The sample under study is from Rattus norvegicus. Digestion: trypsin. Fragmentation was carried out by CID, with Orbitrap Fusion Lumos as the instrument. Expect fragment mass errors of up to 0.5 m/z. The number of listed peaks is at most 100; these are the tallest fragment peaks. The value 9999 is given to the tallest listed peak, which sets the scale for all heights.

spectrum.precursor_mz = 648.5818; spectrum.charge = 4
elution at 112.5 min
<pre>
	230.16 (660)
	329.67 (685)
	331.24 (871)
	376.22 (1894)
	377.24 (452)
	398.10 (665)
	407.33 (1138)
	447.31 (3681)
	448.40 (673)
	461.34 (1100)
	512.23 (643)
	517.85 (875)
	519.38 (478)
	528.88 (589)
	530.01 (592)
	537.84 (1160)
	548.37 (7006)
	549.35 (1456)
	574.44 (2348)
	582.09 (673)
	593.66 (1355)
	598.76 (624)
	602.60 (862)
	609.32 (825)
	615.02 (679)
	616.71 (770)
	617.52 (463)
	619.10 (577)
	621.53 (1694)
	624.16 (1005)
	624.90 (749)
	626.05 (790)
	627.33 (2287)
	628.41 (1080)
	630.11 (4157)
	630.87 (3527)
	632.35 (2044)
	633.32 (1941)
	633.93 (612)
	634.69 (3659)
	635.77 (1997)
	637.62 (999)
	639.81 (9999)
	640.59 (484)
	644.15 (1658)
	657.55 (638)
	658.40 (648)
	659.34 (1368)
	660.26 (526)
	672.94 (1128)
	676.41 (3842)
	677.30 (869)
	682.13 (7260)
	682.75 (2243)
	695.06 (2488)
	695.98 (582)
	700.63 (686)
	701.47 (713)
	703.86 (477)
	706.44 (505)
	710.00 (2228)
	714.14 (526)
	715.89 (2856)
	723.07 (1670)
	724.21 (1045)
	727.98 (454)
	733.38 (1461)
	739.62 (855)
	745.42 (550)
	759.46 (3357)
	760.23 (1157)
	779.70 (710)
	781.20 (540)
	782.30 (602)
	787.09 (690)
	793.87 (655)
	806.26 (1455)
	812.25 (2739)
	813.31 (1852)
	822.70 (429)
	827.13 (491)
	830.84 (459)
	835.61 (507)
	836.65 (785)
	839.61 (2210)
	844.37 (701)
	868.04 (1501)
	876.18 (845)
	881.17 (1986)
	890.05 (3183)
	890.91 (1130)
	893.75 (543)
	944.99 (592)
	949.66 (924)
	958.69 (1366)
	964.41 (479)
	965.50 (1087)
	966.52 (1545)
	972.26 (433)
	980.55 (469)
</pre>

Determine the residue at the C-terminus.
The residue is lysine (K).

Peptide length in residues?
A total of 17 residues.

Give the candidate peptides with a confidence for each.
[+229.1629]-MRDC[+57.0215]ELLLQEC[+57.0215]THQTAK[+229.1629] [99%]

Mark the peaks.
[(682.13, "b14^3+"), (548.37, "y3"), (676.41, "y4"), (447.31, "y2"), (759.46, "b10^2+"), (890.05, "b12^2+"), (695.06, "b9^2+"), (574.44, "b7^2+"), (839.61, "b11^2+"), (632.35, "b3"), (376.22, "y1"), (723.07, "y10^2+"), (644.15, "precursor-H2O^4+"), (549.35, "y3 isotope"), (659.34, "y4-NH3"), (958.69, "b13^2+"), (537.84, "y7^2+"), (407.33, "y5^2+"), (461.34, "b5^2+"), (517.85, "b6^2+"), (677.30, "y4 isotope"), (602.60, "y8^2+"), (448.40, "y2 isotope"), (658.40, "y4-H2O"), (660.26, "y4-NH3 isotope"), (980.55, "y14^2+"), (377.24, "y1 isotope")]

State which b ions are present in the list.
b3, b5, b6, b7, b9, b10, b11, b12, b13 and b14.

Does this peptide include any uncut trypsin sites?
Number missed: 1, directly after R2.

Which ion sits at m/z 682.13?
m/z 682.13 represents b14^3+, namely the first 14 residues (MRDCELLLQECTHQ), charge 3+.

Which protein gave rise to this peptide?
SEC14-like 2 (S. cerevisiae) (Sec14l2, Q5EBD0), residues 125 to 141.